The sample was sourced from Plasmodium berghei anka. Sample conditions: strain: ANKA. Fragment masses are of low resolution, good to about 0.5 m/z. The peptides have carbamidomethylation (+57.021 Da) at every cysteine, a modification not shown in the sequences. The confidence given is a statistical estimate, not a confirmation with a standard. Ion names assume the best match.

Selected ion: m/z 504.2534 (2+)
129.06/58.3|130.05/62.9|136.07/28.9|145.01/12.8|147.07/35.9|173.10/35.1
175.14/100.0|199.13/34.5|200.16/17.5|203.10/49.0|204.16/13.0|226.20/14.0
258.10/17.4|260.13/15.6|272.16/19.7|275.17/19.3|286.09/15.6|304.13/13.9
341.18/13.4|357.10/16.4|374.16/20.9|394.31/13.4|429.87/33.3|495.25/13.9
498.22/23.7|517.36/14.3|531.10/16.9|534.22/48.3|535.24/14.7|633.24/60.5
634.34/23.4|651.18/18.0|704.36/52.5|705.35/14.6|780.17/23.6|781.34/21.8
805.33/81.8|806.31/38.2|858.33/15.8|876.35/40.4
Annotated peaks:
129.06,y1-H2O
130.05,y1-NH3
147.07,y1
175.14,a2
203.10,b2
258.10,y2-NH3
275.17,y2
286.09,b3-H2O
304.13,b3
357.10,b4-H2O
374.16,y3
394.31,y7-H2O^2+
495.25,precursor-H2O^2+
534.22,y4
535.24,y4 13C
633.24,y5
634.34,y5 13C
704.36,y6
705.35,y6 13C
805.33,y7
806.31,y7 13C
876.35,y8
Sequence: MATAVCVQK (confidence 0.99)
Monoisotopic mass: 1006.4940 Da